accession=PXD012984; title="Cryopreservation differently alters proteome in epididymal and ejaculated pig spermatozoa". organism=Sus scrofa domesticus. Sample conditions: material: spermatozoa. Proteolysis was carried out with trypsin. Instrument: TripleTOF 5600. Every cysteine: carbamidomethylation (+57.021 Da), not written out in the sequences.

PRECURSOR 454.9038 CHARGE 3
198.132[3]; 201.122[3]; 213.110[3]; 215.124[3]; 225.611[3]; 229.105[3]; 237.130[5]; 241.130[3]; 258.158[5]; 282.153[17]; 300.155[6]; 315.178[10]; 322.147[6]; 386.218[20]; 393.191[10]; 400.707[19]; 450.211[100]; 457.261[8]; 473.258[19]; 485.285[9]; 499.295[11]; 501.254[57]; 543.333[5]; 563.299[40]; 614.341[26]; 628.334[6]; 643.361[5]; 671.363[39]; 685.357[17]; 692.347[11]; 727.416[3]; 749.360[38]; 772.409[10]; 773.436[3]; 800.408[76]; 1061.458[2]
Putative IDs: {"RTGWIGELGAM[Oxidation]R": 0.99}
Calculated mass: 1361.6874 Da
Precursor error: +1.6 ppm
Explained intensity: 81%
Bonds covered: 8 of 11
Source protein: Amine oxidase (IL4I1, A0A8D0TQD1)
Location: 114-125
Protein's organism: Sus scrofa
Observed mass: 1361.690 Da
Peak identities: 225.611 [y4++]; 241.130 [b2-NH3]; 258.158 [b2]; 282.153 [y5++]; 300.155 [int(IGE)]; 315.178 [b3]; 386.218 [y4-CH4SO]; 393.191 [y3]; 400.707 [b7++]; 450.211 [y4]; 501.254 [b4]; 563.299 [y5]; 614.341 [b5]; 671.363 [b6]; 692.347 [y6]; 749.360 [y7]; 772.409 [a7]; 800.408 [b7]